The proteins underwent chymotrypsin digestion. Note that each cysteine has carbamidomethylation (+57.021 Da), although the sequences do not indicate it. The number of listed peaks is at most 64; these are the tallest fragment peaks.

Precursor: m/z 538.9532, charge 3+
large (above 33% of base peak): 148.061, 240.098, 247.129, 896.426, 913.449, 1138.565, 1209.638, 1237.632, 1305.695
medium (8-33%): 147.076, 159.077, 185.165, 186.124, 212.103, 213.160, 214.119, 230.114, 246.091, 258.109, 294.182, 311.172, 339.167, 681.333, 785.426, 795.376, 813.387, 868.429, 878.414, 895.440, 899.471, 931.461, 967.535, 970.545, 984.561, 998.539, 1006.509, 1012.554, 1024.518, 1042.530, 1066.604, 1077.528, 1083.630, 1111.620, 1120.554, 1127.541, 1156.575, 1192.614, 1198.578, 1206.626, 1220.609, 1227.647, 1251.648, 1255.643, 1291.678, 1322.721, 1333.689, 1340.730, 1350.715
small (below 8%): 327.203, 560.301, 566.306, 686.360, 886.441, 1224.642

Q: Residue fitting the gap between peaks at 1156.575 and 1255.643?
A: Observed difference: 99.068. Matching residue: valine (V). Residue mass: 99.068.

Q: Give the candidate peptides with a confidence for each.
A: EQVARDNTKNVLVE
Match confidence: secure

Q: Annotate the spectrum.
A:
148.061	y1
185.165	int(VL-28)
186.124	int(NV-28)
213.160	int(VL)
214.119	int(NV)
230.114	a2
240.098	b2-18
247.129	y2
258.109	b2
327.203	int(NVL)
339.167	b3-18
566.306	b5-18
681.333	b6-18
795.376	b7-18
813.387	b7
896.426	b8-18
1024.518	b9-18
1042.530	b9
1138.565	b10-18
1156.575	b10
1227.647	a11
1237.632	b11-18
1255.643	b11
1340.730	y12-17
1350.715	b12-18